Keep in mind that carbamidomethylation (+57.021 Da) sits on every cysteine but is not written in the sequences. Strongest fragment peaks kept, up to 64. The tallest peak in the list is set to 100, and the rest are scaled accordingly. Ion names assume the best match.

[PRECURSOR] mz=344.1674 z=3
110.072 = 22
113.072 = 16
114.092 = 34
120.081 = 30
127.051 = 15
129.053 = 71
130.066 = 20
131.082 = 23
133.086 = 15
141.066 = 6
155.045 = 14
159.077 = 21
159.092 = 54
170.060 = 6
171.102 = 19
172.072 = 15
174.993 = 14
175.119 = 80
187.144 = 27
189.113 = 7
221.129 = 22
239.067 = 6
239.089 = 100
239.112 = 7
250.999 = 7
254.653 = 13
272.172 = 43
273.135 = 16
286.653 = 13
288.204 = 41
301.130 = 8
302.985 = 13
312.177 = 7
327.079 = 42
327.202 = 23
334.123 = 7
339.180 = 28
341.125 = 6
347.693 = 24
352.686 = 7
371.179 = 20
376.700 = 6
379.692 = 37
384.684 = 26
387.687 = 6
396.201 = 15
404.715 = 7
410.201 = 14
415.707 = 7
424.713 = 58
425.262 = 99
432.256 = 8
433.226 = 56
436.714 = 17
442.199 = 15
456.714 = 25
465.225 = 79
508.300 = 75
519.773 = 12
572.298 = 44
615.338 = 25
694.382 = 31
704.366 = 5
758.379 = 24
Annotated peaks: H immonium at 110.072, a2 at 131.082, b2-18 at 141.066, b2 at 159.077, W immonium at 159.092, y1 at 175.119, y4-64^2+ at 254.653, y4^2+ at 286.653, y2 at 288.204, y5-64^2+ at 347.693, y5-17^2+ at 371.179, y5^2+ at 379.692, y6-64^2+ at 404.715, y3 at 425.262, y7-64^2+ at 433.226, y6^2+ at 436.714, y7-17^2+ at 456.714, y7^2+ at 465.225, y4-64 at 508.300, y4 at 572.298, y5-64 at 694.382, y5 at 758.379
ID: TGNWM[Oxidation]HIR
Chance of being right: 99%
Formula: C44H67N15O12S
Monoisotopic mass: 1029.4814 Da
Precursor error: -1.0 ppm
Intensity explained: 49%
From protein: Nucleoporin NUP35 (NUP35, Q8NFH5)
Protein positions: 207-214
Protein's organism: Homo sapiens
Measured neutral mass: 1029.480 Da
Stretches of unproven order: none

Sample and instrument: Biological source: Homo sapiens. MS2 fragmentation method: HCD.